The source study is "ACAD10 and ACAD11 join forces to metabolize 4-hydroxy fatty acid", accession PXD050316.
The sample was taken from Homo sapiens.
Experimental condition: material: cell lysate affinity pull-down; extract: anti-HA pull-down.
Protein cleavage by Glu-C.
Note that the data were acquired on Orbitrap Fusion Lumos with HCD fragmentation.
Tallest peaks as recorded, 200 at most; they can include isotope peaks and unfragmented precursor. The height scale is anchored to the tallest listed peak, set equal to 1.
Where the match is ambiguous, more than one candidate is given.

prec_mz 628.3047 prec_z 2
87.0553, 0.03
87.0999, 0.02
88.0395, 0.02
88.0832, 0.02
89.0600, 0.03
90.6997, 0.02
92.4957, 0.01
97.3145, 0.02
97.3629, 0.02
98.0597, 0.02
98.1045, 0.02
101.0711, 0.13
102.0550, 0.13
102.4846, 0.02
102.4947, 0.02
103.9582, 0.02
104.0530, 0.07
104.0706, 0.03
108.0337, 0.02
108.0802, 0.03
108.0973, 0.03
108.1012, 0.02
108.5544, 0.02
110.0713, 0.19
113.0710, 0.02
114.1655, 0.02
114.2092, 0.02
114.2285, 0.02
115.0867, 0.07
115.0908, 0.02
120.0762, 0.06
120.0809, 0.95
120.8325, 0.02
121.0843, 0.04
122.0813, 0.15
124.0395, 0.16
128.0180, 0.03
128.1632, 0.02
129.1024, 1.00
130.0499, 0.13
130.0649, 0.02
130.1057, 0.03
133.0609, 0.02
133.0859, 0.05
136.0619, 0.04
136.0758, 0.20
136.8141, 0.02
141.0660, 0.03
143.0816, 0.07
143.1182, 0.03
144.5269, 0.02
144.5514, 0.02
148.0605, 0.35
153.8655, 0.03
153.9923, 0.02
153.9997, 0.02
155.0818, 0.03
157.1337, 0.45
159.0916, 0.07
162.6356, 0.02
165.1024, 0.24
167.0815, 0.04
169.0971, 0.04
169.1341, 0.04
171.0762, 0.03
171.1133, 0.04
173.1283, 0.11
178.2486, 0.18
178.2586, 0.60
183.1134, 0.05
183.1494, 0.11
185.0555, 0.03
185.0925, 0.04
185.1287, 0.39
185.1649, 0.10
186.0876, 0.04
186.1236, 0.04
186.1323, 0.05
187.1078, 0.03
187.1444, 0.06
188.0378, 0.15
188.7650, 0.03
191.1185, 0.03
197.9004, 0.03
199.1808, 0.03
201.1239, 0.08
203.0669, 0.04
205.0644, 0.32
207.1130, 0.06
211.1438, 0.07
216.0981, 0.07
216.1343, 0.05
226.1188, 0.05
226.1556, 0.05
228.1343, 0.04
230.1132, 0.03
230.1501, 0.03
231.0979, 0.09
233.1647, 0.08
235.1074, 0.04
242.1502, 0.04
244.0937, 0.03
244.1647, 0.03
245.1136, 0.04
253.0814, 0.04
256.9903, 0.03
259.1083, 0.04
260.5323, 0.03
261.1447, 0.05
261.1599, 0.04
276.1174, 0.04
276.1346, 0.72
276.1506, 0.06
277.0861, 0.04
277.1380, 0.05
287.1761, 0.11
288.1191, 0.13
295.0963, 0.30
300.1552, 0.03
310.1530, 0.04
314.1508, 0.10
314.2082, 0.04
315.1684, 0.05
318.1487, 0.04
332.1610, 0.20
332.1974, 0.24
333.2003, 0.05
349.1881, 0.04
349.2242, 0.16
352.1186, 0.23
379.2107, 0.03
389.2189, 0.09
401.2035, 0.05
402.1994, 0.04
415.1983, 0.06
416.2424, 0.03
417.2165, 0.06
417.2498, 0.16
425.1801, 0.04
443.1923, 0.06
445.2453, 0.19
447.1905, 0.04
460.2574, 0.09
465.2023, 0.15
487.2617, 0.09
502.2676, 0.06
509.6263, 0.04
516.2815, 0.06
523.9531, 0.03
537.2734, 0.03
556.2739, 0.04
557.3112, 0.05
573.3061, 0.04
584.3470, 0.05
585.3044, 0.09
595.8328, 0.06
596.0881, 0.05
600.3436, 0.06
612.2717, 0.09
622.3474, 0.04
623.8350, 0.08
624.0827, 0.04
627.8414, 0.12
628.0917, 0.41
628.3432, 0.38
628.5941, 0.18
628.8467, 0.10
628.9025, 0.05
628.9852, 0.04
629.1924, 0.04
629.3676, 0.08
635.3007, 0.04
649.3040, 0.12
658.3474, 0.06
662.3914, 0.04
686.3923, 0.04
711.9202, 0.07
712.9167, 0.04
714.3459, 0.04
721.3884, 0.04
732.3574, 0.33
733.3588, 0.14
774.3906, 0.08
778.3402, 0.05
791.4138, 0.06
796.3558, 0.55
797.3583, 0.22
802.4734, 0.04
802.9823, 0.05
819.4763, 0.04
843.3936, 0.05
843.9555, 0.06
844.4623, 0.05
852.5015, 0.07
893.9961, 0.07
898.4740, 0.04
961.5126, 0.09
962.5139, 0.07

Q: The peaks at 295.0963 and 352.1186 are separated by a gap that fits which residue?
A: gap=57.0223; residue=glycine (G); residue mass=57.0215

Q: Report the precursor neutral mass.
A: (m/z − 1.00728) × 2 = 1254.595 Da.

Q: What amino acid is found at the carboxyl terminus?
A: That is glutamate (E).

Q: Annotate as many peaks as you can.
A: y1 at 148.0605 | y2 at 295.0963 | y3 at 352.1186 | y4 at 465.2023 | y5 at 612.2717 | y7 at 796.3558 | b2 at 185.1287 | b3 at 332.1974 | b4 at 460.2574 | b5 at 557.3112 | b7 at 791.4138 | b9 at 961.5126 | y1-18 at 130.0499 | y2-64 at 231.0979 | y2-18 at 277.0861 | y3-64 at 288.1191 | y4-64 at 401.2035 | y4-18 at 447.1905 | y6-64 at 635.3007 | y7-64 at 732.3574 | y7-18 at 778.3402 | b7-17 at 774.3906 | a2 at 157.1337 | int(PSF-18) at 314.1508 | int(LGM[+15.9949]) at 318.1487 | int(PSF) at 332.1610 | int(LFQ) at 389.2189 | int(PSFL) at 445.2453 | int(PSFLG) at 502.2676 | int(PSFLGM[+15.9949]) at 649.3040 | imm(Q) at 101.0711 | imm(E) at 102.0550 | imm(M) at 104.0530 | imm(F) at 120.0809 | imm(F) iso1 at 121.0843 | b3 iso1 at 333.2003 | y7-64 iso1 at 733.3588 | y7 iso1 at 797.3583 | b9 iso1 at 962.5139

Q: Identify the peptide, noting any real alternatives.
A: ALFQPSFLGM[+15.9949]E
Match probability: 99%
Not ruled out: n/a